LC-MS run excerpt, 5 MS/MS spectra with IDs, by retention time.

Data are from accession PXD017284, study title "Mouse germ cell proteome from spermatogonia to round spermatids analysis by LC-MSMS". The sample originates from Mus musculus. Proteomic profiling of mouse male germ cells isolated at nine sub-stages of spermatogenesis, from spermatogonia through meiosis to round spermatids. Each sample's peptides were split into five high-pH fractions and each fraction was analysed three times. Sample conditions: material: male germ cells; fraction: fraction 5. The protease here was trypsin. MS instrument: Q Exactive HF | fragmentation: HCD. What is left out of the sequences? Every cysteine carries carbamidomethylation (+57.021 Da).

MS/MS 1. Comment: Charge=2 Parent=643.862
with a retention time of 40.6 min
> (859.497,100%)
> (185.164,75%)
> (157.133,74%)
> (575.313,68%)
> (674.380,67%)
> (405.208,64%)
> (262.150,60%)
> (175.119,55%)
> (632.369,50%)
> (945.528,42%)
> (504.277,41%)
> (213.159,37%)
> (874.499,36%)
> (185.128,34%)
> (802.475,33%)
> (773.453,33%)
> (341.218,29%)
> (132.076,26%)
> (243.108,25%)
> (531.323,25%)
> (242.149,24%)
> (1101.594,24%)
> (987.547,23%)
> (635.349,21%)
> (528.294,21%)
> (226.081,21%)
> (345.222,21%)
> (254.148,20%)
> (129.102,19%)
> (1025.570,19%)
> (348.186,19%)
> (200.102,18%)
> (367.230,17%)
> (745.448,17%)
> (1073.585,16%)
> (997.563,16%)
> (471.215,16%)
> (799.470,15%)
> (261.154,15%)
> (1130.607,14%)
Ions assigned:
y1+ +R 175.119
y2+ +S 262.150
y10+ 1130.607
b7+ 799.470
b9+ +PE 1025.570
y4-NH3+ 471.215
b9-H2O++ 504.277
p-NH3++ 635.349
Proposed peptide: RFIVSPVPESR, fairly confident
Probable second peptide in the scan: VLQATVVAVGSGGK, 2+, precursor 643.37. Ions: b2+ 213.159, y3+ 261.154, b3+ 341.218, y4+ 348.186, y5+ 405.208, y7+ 575.313, y8+ 674.380, y11+ 945.528, y12+ 1073.585

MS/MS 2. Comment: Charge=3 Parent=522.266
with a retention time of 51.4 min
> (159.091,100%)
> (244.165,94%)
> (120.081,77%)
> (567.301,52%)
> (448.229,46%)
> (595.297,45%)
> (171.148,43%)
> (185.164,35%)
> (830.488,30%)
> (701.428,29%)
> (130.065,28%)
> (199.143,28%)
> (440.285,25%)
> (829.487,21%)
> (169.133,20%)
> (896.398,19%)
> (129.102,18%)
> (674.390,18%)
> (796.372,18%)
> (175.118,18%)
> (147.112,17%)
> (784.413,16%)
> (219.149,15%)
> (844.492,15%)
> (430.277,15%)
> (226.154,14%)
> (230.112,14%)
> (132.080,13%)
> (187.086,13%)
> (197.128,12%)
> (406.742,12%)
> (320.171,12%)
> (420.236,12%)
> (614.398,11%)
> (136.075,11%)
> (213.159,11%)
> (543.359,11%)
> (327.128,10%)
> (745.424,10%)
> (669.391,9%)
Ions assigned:
y1+ +K 147.112
y2+ +P 244.165
y4+ +PV 440.285
y6+ +TQ 669.391
y7+ +D 784.413
b2+ +RY 320.171
b3+ +Q 448.229
b4+ +F 595.297
b6+ +WD 896.398
y1-H2O+ 129.102
y2-H2O+ 226.154
a3+ 420.236
a4+ 567.301
PV-CO internal 169.133
PV internal 197.128
TQ internal 230.112
immonium F 120.081
immonium Y 136.075
immonium W 159.091
Proposed peptide: RYQFWDTQPVPK, confident
Probable second peptide in the scan: VLQSALAAIR, 2+, precursor 521.32. Ions: y1+ 175.118, b2+ 213.159, y4+ 430.277, y5+ 543.359, y6+ 614.398, y7+ 701.428, y8+ 829.487

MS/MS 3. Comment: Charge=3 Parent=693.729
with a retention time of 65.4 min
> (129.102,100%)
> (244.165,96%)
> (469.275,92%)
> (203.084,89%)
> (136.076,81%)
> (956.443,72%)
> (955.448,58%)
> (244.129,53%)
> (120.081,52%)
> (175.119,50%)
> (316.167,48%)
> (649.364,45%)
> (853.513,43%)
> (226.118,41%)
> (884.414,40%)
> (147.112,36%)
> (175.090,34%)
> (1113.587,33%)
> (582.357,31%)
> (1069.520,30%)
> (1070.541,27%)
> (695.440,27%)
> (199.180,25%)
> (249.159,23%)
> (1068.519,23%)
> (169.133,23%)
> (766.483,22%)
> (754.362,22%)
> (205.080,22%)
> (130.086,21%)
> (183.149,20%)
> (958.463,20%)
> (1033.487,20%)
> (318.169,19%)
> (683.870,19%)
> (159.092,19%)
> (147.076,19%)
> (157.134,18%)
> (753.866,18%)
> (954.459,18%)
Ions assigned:
y1+ +K 147.112
y2+ +P 244.165
y4+ +PQ 469.275
y5+ +L 582.357
y6+ +L 695.440
y7+ +A 766.483
y8+ +S 853.513
b12+ 1113.587
y1-H2O+ 129.102
y1-NH3+ 130.086
b15-H2O++ 683.870
Proposed peptide: KVVLQGSGEGTGLSALLPQPK, fairly confident

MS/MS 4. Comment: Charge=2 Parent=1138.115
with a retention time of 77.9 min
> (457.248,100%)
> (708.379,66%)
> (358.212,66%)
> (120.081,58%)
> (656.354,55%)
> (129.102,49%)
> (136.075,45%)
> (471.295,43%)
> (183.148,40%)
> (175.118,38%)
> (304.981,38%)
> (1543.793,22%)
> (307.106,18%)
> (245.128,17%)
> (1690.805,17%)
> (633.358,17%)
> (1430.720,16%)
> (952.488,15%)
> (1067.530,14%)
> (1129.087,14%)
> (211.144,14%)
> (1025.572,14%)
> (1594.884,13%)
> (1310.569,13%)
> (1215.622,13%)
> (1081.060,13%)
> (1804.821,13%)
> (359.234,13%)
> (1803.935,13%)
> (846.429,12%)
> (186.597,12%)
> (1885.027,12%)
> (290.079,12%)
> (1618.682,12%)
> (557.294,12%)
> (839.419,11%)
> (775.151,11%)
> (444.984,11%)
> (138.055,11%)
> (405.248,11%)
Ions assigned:
y8+ 846.429
y11+ +LQQ 1215.622
y13+ +NT 1430.720
y14+ +L 1543.793
b3+ +KYL 405.248
b5+ +EV 633.358
y1-H2O+ 129.102
immonium Y 136.075
Proposed peptide: KYLEVVLNTLQQASQAQVDK, fairly confident

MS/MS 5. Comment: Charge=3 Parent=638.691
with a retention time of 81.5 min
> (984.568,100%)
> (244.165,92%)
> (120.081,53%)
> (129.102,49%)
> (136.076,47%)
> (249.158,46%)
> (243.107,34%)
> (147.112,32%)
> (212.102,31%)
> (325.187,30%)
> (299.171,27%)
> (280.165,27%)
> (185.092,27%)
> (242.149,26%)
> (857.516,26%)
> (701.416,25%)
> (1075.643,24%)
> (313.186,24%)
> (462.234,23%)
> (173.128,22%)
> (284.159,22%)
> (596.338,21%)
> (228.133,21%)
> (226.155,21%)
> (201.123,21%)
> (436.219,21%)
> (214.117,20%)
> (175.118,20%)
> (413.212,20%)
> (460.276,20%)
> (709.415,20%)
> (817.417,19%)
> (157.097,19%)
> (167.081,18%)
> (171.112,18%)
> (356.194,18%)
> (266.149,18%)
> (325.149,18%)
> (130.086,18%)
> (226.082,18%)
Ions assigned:
y1+ +K 147.112
y4+ +ALE 460.276
y6+ +IQ 701.416
y9+ +PSV 984.568
b4+ 462.234
b7+ +INQ 817.417
y1-H2O+ 129.102
y1-NH3+ 130.086
a2+ 249.158
PSV-H2O internal 266.149
PSV internal 284.159
QGI internal 299.171
IQA internal 313.186
INQ internal 356.194
QGIN internal 413.212
PSVIQA internal 596.338
immonium Y 136.076
Proposed peptide: LYQGINQLPSVIQALEK, fairly confident